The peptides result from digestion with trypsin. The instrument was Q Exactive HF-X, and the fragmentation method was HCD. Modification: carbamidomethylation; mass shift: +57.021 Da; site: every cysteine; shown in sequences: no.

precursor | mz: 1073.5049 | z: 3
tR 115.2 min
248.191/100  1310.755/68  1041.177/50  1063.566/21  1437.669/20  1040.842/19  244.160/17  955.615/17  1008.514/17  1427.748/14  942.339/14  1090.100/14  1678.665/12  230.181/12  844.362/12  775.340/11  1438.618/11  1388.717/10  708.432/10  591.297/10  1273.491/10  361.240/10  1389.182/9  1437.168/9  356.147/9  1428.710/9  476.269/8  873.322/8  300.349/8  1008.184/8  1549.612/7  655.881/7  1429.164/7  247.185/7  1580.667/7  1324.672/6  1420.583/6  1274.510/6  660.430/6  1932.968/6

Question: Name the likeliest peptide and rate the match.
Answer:
* K[+4.0251]LDDDS[+79.9663]DS[+79.9663]PSFFEEK[+4.0251]PEEPVVLALDPK[+4.0251]: 0.99

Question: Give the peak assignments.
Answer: 248.191 = y_2, 1310.755 = y_12, 1041.177 = precursor-H3PO4^3 13C, 1437.669 = b_25-H3PO4^2 13C, 1040.842 = precursor-H3PO4^3, 955.615 = y_9, 942.339 = b_8-H3PO4, 1090.100 = y_19^2, 1678.665 = b_14-H3PO4, 230.181 = y_2-H2O, 775.340 = b_7-H3PO4, 591.297 = b_5, 1273.491 = b_11-H3PO4, 361.240 = b_3, 1437.168 = b_25-H3PO4^2, 356.147 = PEE internal, 476.269 = b_4, 873.322 = b_7, 1549.612 = b_13-H3PO4, 655.881 = y_12^2, 1420.583 = b_12-H3PO4, 660.430 = y_6

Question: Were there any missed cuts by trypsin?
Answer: Missed cleavages: none.

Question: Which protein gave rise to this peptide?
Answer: Activity-dependent neuroprotector homeobox protein (ADNP, Q9H2P0), residues 731 to 757.